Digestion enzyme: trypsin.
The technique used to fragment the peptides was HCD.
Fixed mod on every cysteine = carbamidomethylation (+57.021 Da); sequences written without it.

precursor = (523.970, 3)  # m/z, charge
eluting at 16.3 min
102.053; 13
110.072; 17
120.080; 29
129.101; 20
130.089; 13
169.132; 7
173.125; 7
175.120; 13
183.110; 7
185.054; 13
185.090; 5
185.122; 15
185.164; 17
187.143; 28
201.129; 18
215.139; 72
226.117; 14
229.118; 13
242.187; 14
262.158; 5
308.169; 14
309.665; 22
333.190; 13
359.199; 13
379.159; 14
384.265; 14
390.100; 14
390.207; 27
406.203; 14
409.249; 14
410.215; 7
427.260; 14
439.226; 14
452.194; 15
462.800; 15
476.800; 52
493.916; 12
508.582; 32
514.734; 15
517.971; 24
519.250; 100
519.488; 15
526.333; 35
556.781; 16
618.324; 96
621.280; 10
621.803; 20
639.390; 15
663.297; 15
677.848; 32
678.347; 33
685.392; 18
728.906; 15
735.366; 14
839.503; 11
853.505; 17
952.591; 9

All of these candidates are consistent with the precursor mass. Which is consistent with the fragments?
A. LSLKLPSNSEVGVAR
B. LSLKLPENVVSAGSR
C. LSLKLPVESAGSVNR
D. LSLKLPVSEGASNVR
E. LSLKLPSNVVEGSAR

Selected: E, LSLKLPSNVVEGSAR. How many b and y ions does each candidate match? 6 for A, 4 for B, 3 for C, 3 for D and 14 for E.

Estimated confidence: confident
Fragment ions:
y1 175.120
b2-H2O 183.110
internal VE 229.118
internal LK 242.187
y6^2 309.665
y3 333.190
y7^2 359.199
y4 390.207
b8^2 427.260
b9^2 476.800
precursor-H2O^3 517.971
y5 519.250
b10^2 526.333
y6 618.324
y13^2 685.392
y14^2 728.906
b8 853.505
b9 952.591